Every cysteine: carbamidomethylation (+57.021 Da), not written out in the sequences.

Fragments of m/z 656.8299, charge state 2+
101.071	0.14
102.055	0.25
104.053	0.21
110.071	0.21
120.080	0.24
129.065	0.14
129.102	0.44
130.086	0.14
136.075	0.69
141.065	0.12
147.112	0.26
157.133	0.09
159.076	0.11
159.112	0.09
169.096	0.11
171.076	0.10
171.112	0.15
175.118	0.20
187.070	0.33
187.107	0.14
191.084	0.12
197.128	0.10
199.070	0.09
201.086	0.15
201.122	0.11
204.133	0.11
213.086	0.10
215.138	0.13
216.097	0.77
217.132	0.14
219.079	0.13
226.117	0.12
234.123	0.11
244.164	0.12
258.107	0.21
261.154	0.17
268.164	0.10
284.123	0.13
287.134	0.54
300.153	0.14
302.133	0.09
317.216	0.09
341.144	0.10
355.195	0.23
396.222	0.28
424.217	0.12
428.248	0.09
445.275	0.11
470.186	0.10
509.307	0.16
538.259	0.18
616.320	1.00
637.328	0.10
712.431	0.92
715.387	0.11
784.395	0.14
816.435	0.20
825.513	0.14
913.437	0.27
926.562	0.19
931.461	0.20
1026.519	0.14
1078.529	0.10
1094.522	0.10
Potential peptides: {"TNAIEFVNYNK": "99%"}
Elemental formula: C59H89N15O19
Protein match: 1-phosphatidylinositol 4,5-bisphosphate phosphodiesterase (PLCB4, A0A671TWL8)
Protein positions: 660-670
Peak annotations: b2 at 216.097, imm Y at 136.075, b3 at 287.134, y1-H2O at 129.102, y7 at 913.437, y1 at 147.112, imm E at 102.055, imm F at 120.080, y4 at 538.259, y2 at 261.154, y6 at 784.395, y1-NH3 at 130.086, y8 at 1026.519, y3 at 424.217, y5 at 637.328, b2-NH3 at 199.070
Probably mixed in: ADAETLPAVQIGK (2+, m/z 656.86): b2 at 187.070, y2 at 204.133, b3 at 258.107, y3 at 317.216, y4 at 445.275, y7 at 712.431, y8 at 825.513, y9 at 926.562

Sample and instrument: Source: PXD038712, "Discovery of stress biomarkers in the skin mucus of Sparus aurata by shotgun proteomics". Derived from Sparus aurata. Experimental condition: material: skin mucus; treatment: hypoxia. The digestion used trypsin. Which instrument? Q Exactive.